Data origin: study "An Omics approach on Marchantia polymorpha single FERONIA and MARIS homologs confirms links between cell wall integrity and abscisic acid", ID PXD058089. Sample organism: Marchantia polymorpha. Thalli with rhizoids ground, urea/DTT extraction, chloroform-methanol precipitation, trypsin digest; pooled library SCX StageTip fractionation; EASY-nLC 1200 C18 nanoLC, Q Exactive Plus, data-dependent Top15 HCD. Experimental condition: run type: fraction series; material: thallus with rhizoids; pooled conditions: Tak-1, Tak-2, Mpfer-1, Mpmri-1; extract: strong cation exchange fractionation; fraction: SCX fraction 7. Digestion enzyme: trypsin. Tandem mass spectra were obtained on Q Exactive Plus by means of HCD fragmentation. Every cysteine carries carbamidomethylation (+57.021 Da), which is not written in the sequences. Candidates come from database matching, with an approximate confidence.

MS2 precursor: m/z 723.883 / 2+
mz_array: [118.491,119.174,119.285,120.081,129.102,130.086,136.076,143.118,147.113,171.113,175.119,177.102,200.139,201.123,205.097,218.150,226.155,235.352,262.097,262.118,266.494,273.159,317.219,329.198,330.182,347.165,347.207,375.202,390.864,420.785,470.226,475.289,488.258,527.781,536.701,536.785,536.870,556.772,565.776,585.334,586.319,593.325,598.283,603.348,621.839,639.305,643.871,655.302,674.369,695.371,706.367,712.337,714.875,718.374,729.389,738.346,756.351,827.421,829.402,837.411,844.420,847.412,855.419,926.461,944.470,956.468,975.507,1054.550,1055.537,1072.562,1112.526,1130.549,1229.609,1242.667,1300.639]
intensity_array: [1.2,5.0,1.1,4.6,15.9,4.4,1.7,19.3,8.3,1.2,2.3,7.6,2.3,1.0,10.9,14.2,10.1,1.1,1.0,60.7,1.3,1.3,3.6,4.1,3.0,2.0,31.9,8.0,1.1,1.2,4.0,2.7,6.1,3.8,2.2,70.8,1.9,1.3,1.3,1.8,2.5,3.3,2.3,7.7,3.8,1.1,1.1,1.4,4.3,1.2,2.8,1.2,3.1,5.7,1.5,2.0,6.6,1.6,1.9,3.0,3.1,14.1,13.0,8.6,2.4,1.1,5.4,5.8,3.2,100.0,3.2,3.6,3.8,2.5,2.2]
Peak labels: imm. F 120.081 | y1-H2O 129.102 | y1-NH3 130.086 | internal-GI-CO 143.118 | y1 147.113 | internal-GI 171.113 | a2 177.102 | y2-H2O 200.139 | y2-NH3 201.123 | b2 205.097 | y2 218.150 | internal-PK 226.155 | b3 262.118 | y3 317.219 | a4 347.207 | b4 375.202 | internal-PKED 470.226 | y5 475.289 | y9^2 488.258 | y10-H2O^2 527.781 | y10^2 536.785 | b11-H2O^2 556.772 | b11^2 565.776 | y6-H2O 585.334 | y6-NH3 586.319 | y11^2 593.325 | internal-PKEDQ 598.283 | y6 603.348 | y12^2 621.839 | internal-PKEDQG 655.302 | y13^2 695.371 | p-H2O^2 714.875 | y7 718.374 | b7 729.389 | y8-H2O 829.402 | b8 844.420 | y8 847.412 | y9 975.507 | y10-H2O 1054.550 | y10-NH3 1055.537 | y10 1072.562 | b11-H2O 1112.526 | b11 1130.549 | b12 1229.609 | y12 1242.667 | b13 1300.639
Peptide call: GFGIPKEDQGTVAK - 99%
Modifications: none | Chemical formula: C64H103N17O21 | Calculated mass: 1445.7514 Da | Bonds covered: 12 of 13 | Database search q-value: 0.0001 | Protein's organism: Marchantia polymorpha | Measured neutral mass: 1445.751 Da